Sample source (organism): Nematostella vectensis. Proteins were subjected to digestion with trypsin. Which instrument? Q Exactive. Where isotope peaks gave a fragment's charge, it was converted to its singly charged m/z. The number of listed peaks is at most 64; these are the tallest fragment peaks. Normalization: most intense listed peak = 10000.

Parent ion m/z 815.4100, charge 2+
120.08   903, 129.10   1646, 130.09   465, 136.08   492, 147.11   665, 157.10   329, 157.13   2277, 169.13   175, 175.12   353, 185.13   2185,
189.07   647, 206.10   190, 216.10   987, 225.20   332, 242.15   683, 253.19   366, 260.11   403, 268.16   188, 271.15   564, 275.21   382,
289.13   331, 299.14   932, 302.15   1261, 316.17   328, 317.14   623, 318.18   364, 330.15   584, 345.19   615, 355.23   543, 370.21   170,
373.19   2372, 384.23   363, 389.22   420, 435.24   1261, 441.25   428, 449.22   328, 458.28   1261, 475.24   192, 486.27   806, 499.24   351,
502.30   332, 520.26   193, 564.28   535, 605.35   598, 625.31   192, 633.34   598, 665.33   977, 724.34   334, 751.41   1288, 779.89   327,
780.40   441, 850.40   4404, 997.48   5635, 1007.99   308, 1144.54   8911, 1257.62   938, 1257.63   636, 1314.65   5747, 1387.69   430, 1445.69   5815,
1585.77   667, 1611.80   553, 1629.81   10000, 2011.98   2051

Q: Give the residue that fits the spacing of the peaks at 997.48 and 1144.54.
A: For a gap of 147.06, the match is phenylalanine (F), with residue mass 147.07.

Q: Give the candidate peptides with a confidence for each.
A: ALMGLFFGQTEC[Carbamidomethyl]KK
Match probability: 99%
Could also be: none in contention

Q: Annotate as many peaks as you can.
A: prec+ (1629.81), y9+ (1144.54), y12+ (1445.69), y11+ (1314.65), y8+ (997.48), y7+ (850.40), b4+ (373.19), a2+ (157.13), b2+ (185.13), y1-H2O+ (129.10), LMG internal (302.15), y3+ (435.24), a5+ (458.28), y5+ (665.33), imm F (120.08), b5+ (486.27), y1+ (147.11), MG internal (189.07), y10+ (1257.63), a4+ (345.19), b6+ (633.34), a6+ (605.35), y4+ (564.28), y1-NH3+ (130.09), y2+ (275.21), GLF internal (318.18), y8++ (499.24), C[Carbamidomethyl]K internal (289.13), MGLF internal (449.22), b3+ (316.17), y13++ (779.89)

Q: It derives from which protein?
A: enoyl-CoA hydratase (NEMVEDRAFT_v1g189124, A7SF39), residues 349 to 362.

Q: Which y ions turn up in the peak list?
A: y1, y2, y3, y4, y5, y7, y8, y9, y10, y11, y12 and y13.

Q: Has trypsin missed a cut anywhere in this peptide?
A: It contains 1, located after K13.